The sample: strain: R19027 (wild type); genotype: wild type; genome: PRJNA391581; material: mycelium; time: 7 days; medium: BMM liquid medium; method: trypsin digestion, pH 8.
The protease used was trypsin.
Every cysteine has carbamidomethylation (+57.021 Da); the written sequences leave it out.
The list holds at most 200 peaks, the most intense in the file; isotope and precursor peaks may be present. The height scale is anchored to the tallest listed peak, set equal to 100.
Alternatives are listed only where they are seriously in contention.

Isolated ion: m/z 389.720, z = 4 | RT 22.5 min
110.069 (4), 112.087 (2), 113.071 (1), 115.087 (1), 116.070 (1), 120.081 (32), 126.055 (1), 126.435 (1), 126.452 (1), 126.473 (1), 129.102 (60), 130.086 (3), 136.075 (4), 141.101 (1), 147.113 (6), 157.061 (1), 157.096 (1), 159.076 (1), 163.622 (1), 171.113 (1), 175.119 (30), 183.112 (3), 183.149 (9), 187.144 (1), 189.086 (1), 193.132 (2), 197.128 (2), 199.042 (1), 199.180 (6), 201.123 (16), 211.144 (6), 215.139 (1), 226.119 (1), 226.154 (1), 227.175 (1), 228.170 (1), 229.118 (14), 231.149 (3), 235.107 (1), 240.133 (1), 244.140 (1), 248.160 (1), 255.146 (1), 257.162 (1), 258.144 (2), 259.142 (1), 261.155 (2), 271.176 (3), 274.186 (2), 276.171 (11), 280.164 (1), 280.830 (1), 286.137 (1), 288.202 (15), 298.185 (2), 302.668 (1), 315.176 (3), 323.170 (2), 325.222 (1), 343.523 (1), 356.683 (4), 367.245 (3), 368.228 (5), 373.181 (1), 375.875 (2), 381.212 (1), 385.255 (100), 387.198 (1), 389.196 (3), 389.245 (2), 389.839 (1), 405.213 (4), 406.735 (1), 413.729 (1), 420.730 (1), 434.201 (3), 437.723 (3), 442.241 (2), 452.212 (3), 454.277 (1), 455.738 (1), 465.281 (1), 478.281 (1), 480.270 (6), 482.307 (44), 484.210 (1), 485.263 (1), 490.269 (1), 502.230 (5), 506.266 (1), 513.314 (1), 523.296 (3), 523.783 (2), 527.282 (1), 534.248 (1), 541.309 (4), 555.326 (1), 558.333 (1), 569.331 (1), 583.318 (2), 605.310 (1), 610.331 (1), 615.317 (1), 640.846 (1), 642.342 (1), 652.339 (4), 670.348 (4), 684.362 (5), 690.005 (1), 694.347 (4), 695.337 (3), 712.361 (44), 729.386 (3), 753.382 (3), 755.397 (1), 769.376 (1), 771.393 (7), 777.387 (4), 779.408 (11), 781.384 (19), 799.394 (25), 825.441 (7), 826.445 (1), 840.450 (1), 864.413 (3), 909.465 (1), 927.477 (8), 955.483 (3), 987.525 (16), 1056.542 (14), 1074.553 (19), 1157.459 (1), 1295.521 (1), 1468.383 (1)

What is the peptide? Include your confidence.
FKEESRPLSPPLR - 0.99

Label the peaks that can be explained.
immonium R-17 at 112.087, immonium F at 120.081, y1 at 175.119, int. LS-18 at 183.112, int. PL-28 at 183.149, y3^2 at 193.132, int. LS at 201.123, int. PL at 211.144, int. KE-18 at 240.133, int. SR at 244.140, int. KE at 258.144, b2-17 at 259.142, y2-17 at 271.176, b2 at 276.171, y2 at 288.202, y3-18 at 367.245, y3-17 at 368.228, int. ESR at 373.181, y3 at 385.255, b3-18 at 387.198, b3 at 405.213, b7^2 at 437.723, int. SRPL at 454.277, y4-17 at 465.281, y4 at 482.307, b8-18^2 at 485.263, y11^2 at 640.846, b6 at 777.387, b8 at 987.525, b9-18 at 1056.542, b9 at 1074.553

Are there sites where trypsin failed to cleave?
The missed-cleavage count is 1, with no cut after K2.

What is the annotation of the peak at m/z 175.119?
Peak m/z 175.119 -> y1: the last residue (R), charge 1+.

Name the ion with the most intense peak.
That peak, m/z 385.255, is y3: the last 3 residues (PLR), charge 1+.

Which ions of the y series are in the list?
y1, y2, y3, y4 and y11.